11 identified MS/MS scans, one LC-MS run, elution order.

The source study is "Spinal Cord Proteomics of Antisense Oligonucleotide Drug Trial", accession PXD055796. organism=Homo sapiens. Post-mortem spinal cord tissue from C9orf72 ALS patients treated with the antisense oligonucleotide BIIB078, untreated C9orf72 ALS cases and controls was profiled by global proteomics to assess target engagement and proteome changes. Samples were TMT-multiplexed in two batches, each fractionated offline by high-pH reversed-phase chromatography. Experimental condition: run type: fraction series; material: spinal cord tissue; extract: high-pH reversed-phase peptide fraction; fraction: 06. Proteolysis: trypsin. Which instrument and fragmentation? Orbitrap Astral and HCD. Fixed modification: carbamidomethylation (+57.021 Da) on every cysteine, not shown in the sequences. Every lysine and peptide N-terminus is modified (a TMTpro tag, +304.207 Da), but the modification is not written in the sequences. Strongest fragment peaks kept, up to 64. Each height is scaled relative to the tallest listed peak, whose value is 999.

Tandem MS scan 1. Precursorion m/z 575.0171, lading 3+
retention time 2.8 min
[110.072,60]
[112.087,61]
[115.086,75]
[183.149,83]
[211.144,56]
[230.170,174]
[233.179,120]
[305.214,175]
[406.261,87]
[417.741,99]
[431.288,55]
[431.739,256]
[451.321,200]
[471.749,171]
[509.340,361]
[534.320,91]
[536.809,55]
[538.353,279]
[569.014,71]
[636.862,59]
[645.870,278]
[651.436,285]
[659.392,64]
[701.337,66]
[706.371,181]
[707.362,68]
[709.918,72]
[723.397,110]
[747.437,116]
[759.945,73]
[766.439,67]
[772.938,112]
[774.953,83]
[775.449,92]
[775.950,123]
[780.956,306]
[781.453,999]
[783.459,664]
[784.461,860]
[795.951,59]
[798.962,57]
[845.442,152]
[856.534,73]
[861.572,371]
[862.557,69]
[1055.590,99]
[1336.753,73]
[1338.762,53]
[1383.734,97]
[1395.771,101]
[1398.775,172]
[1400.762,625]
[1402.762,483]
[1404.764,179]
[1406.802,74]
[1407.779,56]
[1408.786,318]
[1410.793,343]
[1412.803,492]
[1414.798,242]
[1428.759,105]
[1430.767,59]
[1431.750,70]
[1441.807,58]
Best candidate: TQGDRPLLSK [near certain, 99%]
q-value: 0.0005
From protein: Carnosine synthase 1 (CARNS1, A5YM72)
Protein's organism: Homo sapiens
Ion assignments:
451.321 y1
538.353 y2
651.436 y3
861.572 y5
431.288 y5^2
509.340 y6^2
659.392 y9^2
406.261 b1
534.320 b2
706.371 b4
431.739 b5^2
536.809 b7^2
636.862 b9^2
845.442 b5-17
471.749 b6-17^2
1055.590 b7-17
569.014 p-18^3
112.087 immonium R-17
305.214 intact tag

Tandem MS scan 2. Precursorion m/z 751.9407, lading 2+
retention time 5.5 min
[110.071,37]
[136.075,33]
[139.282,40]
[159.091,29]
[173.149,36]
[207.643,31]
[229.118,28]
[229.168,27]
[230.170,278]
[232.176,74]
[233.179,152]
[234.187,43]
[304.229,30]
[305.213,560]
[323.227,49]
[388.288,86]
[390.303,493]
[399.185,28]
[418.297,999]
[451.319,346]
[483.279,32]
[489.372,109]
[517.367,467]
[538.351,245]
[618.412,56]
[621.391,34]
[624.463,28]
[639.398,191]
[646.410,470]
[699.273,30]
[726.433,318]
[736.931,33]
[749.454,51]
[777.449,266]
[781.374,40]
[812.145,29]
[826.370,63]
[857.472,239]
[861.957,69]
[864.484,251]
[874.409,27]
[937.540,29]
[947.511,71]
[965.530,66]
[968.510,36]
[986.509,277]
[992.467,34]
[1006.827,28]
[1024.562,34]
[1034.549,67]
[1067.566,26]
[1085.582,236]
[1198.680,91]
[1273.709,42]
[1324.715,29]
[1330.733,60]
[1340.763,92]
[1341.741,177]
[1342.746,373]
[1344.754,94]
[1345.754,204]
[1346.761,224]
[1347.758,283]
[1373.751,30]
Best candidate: IVEMSTSK [near certain, 99%]
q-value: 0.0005
Ion assignments:
451.319 y1
538.351 y2
639.398 y3
726.433 y4
857.472 y5
986.509 y6
1085.582 y7
418.297 b1
517.367 b2
646.410 b3
777.449 b4
864.484 b5
965.530 b6
621.391 y3-18
968.510 y6-18
1067.566 y7-18
947.511 b6-18
1034.549 b7-18
390.303 a1
489.372 a2
618.412 a3
749.454 a4
937.540 a6
229.118 internal-VE
305.213 intact tag

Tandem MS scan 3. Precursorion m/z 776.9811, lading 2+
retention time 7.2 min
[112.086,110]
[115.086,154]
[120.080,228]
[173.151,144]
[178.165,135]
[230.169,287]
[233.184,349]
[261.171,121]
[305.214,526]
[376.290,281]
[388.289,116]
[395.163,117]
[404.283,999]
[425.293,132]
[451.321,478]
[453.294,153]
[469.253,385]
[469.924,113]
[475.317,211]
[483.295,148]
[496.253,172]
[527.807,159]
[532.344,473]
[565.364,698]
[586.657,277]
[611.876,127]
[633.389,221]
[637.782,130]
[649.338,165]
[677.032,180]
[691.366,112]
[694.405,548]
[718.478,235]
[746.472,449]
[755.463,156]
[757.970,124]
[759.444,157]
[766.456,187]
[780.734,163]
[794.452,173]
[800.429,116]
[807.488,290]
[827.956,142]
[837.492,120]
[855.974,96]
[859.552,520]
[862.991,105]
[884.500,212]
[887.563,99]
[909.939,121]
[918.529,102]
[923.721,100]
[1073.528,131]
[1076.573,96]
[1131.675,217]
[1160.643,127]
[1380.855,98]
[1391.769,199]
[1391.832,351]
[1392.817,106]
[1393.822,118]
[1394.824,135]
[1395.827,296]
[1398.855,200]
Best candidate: VQTLIENK [near certain, 99%]
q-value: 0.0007
From protein: Small G protein signaling modulator 1 (SGSM1, Q2NKQ1)
Protein's organism: Homo sapiens
Ion assignments:
451.321 y1
565.364 y2
694.405 y3
807.488 y4
404.283 b1
532.344 b2
633.389 b3
746.472 b4
859.552 b5
1131.675 y7-18
376.290 a1
718.478 a4
305.214 intact tag

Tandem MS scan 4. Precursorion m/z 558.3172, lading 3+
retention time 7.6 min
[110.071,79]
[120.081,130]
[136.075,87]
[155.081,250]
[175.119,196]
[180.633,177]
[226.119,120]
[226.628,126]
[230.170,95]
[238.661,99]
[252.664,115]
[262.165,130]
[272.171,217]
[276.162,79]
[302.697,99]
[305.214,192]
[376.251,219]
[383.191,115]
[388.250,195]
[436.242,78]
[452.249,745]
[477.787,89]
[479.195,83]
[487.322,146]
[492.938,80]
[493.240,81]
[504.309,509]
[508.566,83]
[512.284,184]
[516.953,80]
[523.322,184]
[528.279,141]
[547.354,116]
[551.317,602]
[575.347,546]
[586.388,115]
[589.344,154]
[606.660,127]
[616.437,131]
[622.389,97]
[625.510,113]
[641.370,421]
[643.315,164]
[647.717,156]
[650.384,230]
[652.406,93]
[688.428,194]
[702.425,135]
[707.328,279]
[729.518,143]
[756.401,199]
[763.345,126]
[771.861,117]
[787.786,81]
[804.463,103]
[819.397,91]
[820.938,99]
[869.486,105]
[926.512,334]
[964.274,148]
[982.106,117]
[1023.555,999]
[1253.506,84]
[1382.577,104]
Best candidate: M[+15.9949]VVPGLDGAQIPR [near certain, 99%]
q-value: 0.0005
From protein: Fatty acid synthase (FASN, P49327)
Protein's organism: Homo sapiens
Ion assignments:
175.119 y1
272.171 y2
641.370 y6
756.401 y7
869.486 y8
926.512 y9
1023.555 y10
512.284 y10^2
452.249 b1
551.317 b2
650.384 b3
804.463 b5
487.322 b2-64
586.388 b3-64
523.322 a2
622.389 a3
383.191 internal-PGLD
305.214 intact tag

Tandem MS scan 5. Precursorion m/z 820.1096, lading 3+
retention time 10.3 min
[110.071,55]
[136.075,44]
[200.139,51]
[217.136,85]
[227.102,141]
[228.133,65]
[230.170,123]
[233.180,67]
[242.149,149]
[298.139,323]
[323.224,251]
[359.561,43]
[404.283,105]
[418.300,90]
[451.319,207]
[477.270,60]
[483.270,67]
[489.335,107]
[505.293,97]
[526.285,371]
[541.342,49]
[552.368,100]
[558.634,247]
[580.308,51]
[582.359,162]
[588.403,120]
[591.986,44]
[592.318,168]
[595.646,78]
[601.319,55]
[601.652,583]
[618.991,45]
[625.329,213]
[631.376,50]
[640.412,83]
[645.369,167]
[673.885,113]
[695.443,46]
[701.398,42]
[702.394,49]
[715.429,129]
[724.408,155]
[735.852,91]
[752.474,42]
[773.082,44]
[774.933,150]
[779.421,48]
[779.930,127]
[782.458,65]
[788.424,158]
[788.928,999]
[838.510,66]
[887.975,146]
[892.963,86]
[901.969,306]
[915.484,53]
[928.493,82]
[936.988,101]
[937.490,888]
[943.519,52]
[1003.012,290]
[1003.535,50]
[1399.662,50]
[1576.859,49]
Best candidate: EAPLNNFSVAQCQLMK [very likely, 90%]
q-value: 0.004
From protein: RAC-alpha serine/threonine-protein kinase (AKT1, P31749)
Protein's organism: Homo sapiens
Ion assignments:
451.319 y1
582.359 y2
695.443 y3
505.293 b2
715.429 b4
943.519 b6

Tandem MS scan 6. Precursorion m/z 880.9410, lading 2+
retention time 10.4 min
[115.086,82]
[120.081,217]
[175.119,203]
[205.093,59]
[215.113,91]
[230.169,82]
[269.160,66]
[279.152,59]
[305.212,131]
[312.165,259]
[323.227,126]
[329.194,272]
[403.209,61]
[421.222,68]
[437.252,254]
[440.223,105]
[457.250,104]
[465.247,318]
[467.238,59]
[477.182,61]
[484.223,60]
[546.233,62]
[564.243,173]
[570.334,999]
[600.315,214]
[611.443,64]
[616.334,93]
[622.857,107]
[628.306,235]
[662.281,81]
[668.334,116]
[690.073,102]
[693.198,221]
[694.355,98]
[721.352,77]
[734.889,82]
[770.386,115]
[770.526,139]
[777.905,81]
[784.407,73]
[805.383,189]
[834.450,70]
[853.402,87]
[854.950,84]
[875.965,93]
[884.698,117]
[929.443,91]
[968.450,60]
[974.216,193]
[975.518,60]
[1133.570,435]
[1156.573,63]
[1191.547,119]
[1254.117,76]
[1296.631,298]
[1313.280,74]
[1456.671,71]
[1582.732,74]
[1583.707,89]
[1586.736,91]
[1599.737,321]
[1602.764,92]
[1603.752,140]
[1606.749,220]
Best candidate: CYPGFFDLQPGR [near certain, 99%]
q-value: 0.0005
From protein: Laminin subunit gamma-3 (LAMC3, Q9Y6N6)
Protein's organism: Homo sapiens
Ion assignments:
175.119 y1
329.194 y3
457.250 y4
570.334 y5
1133.570 y10
1296.631 y11
465.247 b1
628.306 b2
929.443 b5
1191.547 b7
1586.736 b11
215.113 y2-17
312.165 y3-17
440.223 y4-17
668.334 y6-17
437.252 a1
600.315 a2
564.243 internal-PGFFD
120.081 immonium F
305.212 intact tag

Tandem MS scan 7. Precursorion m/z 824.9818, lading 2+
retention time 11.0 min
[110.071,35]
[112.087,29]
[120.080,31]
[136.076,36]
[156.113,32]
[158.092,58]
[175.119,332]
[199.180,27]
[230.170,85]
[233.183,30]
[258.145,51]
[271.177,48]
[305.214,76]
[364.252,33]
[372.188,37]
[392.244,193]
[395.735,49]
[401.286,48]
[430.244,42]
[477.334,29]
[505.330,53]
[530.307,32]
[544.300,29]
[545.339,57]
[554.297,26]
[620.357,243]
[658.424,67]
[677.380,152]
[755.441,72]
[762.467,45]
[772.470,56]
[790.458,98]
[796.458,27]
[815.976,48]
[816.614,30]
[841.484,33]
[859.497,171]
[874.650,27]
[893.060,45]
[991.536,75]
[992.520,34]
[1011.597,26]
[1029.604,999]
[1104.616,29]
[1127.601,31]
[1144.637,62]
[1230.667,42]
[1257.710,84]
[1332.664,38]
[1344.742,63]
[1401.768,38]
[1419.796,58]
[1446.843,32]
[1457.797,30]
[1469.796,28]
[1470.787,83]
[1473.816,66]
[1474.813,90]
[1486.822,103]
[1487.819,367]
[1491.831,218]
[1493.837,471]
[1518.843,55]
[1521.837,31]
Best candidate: SLDGISNIGSIIR [near certain, 99%]
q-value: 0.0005
From protein: Phospholipid scramblase 4 (PLSCR4, Q9NRQ2)
Protein's organism: Homo sapiens
Ion assignments:
175.119 y1
401.286 y3
545.339 y5
658.424 y6
772.470 y7
859.497 y8
1029.604 y10
1144.637 y11
1257.710 y12
392.244 b1
505.330 b2
620.357 b3
677.380 b4
790.458 b5
991.536 b7
1104.616 b8
158.092 y1-17
271.177 y2-17
755.441 y7-17
841.484 y8-18
1011.597 y10-18
1127.601 y11-17
1230.667 b10-18
1344.742 b11-17
364.252 a1
477.334 a2
762.467 a5
815.976 p-18^2
258.145 internal-GIS
372.188 internal-GISN
112.087 immonium R-17
305.214 intact tag

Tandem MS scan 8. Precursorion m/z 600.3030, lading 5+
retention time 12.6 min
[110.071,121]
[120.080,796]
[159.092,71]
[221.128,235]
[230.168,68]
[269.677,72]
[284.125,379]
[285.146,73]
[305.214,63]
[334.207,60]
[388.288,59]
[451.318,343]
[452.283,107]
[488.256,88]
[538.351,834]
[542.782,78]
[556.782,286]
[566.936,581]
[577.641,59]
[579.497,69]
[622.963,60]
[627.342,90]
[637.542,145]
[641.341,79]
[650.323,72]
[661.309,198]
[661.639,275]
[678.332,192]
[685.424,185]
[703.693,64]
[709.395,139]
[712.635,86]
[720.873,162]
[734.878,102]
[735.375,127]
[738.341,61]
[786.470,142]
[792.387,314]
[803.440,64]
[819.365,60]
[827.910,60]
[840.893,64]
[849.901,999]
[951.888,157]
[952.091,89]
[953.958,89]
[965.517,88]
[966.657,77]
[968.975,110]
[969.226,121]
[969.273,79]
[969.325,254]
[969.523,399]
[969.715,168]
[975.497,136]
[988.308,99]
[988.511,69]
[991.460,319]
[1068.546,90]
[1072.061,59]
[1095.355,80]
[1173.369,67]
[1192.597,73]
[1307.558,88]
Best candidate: FWAHEHWGLDDPADVMTFSK [near certain, 99%]
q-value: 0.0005
From protein: 4-aminobutyrate aminotransferase, mitochondrial (ABAT, P80404)
Protein's organism: Homo sapiens
Ion assignments:
451.318 y1
538.351 y2
269.677 y2^2
685.424 y3
786.470 y4
452.283 b1
709.395 b3
975.497 b5
488.256 b5^2
556.782 b6^2
678.332 b8^2
734.878 b9^2
792.387 b10^2
849.901 b11^2
566.936 b11^3
622.963 b13^3
991.460 b14^2
661.309 b14^3
334.207 y3-18^2
641.341 y9-18^2
840.893 b11-18^2
284.125 internal-DPA
110.071 immonium H
120.080 immonium F
159.092 immonium W
305.214 intact tag
661.639 b14^3 M+1
735.375 b9^2 M+1

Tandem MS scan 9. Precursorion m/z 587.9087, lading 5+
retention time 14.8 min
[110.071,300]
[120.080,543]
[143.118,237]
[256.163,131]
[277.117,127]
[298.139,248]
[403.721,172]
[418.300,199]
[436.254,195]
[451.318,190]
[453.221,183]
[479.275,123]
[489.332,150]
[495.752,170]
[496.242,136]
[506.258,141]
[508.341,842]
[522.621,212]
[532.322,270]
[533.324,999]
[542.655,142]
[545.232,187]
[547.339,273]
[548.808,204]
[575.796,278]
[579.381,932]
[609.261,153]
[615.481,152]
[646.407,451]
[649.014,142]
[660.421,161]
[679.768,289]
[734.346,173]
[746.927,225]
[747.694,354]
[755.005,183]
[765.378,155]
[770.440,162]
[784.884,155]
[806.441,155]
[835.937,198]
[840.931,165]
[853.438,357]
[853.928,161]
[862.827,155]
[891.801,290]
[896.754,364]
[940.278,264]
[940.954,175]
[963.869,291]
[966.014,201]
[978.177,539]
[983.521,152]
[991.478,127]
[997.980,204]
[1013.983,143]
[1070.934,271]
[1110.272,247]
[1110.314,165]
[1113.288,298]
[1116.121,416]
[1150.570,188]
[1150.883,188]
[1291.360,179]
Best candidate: LDICGEGTPQATGFFEVMVAGK [very likely, 90%]
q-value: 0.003
From protein: Selenoprotein W (SELENOW, P63302)
Protein's organism: Homo sapiens
Ion assignments:
451.318 y1
508.341 y2
579.381 y3
418.300 b1
533.324 b2
646.407 b3
806.441 b4
1150.570 b8
835.937 y13-18^2
120.080 immonium F

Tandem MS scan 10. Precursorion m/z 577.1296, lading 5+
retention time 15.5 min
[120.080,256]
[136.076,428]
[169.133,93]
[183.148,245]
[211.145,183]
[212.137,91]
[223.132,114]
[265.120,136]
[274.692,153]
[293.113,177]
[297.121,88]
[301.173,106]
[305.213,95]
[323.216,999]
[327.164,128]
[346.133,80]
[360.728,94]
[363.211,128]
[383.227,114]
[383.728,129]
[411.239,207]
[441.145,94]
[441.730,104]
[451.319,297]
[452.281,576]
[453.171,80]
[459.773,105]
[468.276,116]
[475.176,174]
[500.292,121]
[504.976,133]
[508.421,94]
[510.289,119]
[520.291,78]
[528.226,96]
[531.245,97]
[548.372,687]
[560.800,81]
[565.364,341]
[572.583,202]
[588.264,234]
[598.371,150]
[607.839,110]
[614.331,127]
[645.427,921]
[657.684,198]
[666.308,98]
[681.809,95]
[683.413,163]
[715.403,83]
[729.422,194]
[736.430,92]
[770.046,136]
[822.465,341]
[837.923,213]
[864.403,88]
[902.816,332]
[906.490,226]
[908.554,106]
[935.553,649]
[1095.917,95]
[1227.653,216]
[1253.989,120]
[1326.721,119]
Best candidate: FLEAGIYEVPIIITDSGNPPK [very likely, 90%]
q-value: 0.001
From protein: Cadherin-2 (CDH2, P19022)
Protein's organism: Homo sapiens
Ion assignments:
451.319 y1
548.372 y2
274.692 y2^2
645.427 y3
323.216 y3^2
452.281 b1
565.364 b2
822.465 b5
935.553 b6
1227.653 b8
1326.721 b9
607.839 y9-18^2
183.148 internal-PI-28
211.145 internal-PI
265.120 internal-YE-28
293.113 internal-YE
120.080 immonium F
136.076 immonium Y
305.213 intact tag

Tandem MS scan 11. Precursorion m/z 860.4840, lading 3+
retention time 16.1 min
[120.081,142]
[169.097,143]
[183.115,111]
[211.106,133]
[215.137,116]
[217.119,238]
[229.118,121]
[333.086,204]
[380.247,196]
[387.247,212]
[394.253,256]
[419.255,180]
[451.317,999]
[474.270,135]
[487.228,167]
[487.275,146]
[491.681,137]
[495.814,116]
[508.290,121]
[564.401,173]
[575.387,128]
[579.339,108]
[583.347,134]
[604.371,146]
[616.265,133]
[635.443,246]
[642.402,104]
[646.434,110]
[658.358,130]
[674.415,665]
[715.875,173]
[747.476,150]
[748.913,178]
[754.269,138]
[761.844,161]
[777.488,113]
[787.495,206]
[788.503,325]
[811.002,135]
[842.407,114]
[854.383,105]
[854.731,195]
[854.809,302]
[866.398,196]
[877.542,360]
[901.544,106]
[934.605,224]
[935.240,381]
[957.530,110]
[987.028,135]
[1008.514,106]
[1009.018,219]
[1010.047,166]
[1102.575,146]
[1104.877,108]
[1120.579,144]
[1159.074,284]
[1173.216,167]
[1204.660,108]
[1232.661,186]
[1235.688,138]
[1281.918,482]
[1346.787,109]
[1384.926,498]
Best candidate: ALNALCDGLIDELNQALK [very likely, 90%]
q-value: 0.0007
From protein: Enoyl-CoA hydratase, mitochondrial (ECHS1, P30084)
Protein's organism: Homo sapiens
Ion assignments:
451.317 y1
564.401 y2
635.443 y3
877.542 y5
495.814 y6^2
674.415 b4
787.495 b5
1232.661 b9
575.387 a3
1204.660 a9
854.809 p-17^3
333.086 internal-CDG